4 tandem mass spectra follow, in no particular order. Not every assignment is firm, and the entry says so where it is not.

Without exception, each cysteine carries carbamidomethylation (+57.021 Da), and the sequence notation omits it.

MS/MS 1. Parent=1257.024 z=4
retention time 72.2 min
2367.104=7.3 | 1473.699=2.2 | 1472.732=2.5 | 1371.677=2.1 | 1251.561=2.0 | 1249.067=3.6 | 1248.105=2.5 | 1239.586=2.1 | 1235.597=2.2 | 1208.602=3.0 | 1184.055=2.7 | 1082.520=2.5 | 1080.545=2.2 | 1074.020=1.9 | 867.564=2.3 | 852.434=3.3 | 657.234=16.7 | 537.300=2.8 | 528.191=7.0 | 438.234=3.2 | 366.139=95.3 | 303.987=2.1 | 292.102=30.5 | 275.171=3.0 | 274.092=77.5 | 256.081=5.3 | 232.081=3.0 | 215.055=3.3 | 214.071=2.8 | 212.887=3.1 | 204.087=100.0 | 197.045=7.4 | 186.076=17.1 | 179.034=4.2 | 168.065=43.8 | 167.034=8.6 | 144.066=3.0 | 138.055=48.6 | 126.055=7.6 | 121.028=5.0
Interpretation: SITFNETYQDISEVVYGAK plus an N-glycan near 2861 Da; its composition is open (90%)
Assignments: {"HexNAc fragment": 138.055, "HexNAc fragment": 144.066, "HexNAc-2H2O": 168.065, "HexNAc-H2O": 186.076, "HexNAc": 204.087, "NeuAc-H2O": 274.092, "y3": 275.171, "NeuAc": 292.102, "HexHexNAc": 366.139, "y4": 438.234, "Hex2HexNAc": 528.191, "y5": 537.300, "HexHexNAcNeuAc": 657.234, "y8": 852.434, "y10": 1080.545, "Y0++": 1082.520, "Y1++": 1184.055, "y11": 1208.602, "y12": 1371.677, "y13": 1472.732, "Y1": 2367.104}

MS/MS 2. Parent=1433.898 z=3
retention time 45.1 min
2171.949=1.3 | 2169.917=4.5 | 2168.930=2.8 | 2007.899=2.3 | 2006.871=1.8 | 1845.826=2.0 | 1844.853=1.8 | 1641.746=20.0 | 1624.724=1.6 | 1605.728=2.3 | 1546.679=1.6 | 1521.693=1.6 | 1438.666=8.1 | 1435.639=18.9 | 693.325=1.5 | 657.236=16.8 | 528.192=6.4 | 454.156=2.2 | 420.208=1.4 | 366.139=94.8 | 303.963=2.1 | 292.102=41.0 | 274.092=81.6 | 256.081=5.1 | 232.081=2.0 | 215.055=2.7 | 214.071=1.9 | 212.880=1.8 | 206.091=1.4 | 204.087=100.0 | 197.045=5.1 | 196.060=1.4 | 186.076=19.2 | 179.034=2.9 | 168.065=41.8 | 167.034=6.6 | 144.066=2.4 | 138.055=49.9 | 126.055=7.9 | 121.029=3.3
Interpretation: no peptide assigned

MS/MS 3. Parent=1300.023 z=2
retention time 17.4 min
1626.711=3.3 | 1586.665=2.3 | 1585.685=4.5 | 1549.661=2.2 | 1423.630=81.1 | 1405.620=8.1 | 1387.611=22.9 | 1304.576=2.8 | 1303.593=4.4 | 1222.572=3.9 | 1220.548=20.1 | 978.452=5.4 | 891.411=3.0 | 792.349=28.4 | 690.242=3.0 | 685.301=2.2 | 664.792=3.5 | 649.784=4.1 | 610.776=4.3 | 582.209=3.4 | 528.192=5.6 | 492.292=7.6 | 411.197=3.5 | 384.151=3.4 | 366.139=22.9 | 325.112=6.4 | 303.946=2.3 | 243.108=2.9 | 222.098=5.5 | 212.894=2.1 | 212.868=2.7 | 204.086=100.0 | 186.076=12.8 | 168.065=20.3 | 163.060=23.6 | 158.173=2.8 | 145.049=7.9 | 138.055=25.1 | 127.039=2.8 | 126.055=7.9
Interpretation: N[Glycan:HexNAc2Hex6]QSVPLSCCR (90%)
Order not shown by the fragments: N1-Q2, P5-L6, S7-R10
Assignments: {"HexNAc fragment": 138.055, "HexNAc-2H2O": 168.065, "HexNAc-H2O": 186.076, "HexNAc": 204.086, "b2": 243.108, "HexHexNAc": 366.139, "b4-H2O": 411.197, "Hex2HexNAc": 528.192, "y4": 582.209, "Y0++": 610.776, "y6": 792.349, "y7": 891.411, "y8": 978.452, "Y0": 1220.548, "Y1": 1423.630, "Y2": 1626.711}

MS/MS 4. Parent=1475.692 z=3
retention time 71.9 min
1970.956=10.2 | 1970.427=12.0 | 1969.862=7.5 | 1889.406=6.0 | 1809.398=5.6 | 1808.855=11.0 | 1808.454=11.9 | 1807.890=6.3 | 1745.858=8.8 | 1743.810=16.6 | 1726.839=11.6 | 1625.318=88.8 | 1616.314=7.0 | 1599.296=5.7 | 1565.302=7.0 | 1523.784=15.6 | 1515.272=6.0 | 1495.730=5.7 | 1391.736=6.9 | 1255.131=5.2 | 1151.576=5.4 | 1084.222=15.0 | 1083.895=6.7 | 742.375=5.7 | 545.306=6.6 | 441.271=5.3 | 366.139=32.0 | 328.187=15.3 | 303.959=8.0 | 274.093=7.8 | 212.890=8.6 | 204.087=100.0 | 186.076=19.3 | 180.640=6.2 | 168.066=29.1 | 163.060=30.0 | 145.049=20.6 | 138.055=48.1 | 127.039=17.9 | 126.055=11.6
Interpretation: no peptide assigned

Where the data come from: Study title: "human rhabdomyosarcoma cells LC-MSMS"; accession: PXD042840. The sample under study is from Homo sapiens. Proteins were digested with trypsin. Fragmentation was carried out by HCD, with Q Exactive HF as the instrument.